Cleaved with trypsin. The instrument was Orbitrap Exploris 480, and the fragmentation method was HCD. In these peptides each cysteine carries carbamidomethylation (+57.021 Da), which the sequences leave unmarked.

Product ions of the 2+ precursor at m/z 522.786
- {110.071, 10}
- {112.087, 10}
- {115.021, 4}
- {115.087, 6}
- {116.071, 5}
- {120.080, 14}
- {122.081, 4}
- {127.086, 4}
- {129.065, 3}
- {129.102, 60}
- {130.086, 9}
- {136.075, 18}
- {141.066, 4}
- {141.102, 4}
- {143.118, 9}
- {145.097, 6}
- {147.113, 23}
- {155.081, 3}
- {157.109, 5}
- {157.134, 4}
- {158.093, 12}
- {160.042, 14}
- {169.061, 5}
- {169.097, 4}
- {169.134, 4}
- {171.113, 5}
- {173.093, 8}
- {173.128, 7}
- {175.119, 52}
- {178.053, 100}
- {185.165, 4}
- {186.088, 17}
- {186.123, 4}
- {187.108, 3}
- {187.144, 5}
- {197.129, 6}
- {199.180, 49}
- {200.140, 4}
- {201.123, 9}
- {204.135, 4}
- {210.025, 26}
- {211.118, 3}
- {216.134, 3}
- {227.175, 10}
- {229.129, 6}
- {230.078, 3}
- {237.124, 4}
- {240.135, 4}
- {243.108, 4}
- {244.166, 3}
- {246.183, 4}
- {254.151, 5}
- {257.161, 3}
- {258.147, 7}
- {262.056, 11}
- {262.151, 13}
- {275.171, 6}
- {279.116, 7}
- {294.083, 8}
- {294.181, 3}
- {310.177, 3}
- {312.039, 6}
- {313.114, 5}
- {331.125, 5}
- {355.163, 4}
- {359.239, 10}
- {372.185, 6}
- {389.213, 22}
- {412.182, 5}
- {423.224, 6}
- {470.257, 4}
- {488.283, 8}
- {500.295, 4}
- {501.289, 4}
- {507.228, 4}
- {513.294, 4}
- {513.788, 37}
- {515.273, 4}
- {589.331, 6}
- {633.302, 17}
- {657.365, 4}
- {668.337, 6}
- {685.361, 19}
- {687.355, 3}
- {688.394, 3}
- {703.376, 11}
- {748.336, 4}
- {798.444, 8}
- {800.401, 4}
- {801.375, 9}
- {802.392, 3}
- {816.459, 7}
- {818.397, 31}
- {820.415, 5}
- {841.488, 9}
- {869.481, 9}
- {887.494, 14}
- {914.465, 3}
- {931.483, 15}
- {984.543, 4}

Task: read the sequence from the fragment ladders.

Precursor at m/z 522.786 and 2+, hence neutral mass 1043.557 Da.

y-ion ladder, read starting at the C-terminus, from H2O plus a proton (19.018):
y1 147.113: +128.095 = K
y2 275.171: +128.058 = Q
y3 389.213: +114.042 = N
y4 488.283: +99.070 = V
y5 589.331: +101.048 = T
y6 703.376: +114.045 = N
y7 818.397: +115.021 = D
y8 931.483: +113.086 = L/I
Last y ion to whole peptide (MH+): 113.08 = L/I

Sequence matched: ILDNTVNQK (theoretical mass 1043.561 Da). The masses do not tell L from I, so that choice is not read from the ladders.

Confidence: 99%
Interpreted peaks: 129.102 y1-H2O, 199.180 a2, 513.788 p-H2O²⁺, 818.397 y7, 147.113 y1, 389.213 y3, 685.361 y6-H2O, 931.483 y8, 703.376 y6, 227.175 b2, 130.086 y1-NH3, 801.375 y7-NH3, 488.283 y4, 258.147 y2-NH3, 372.185 y3-NH3, 589.331 y5, 275.171 y2, 313.114 int(DNT-H2O), 331.125 int(DNT), 257.161 y2-H2O, 914.465 y8-NH3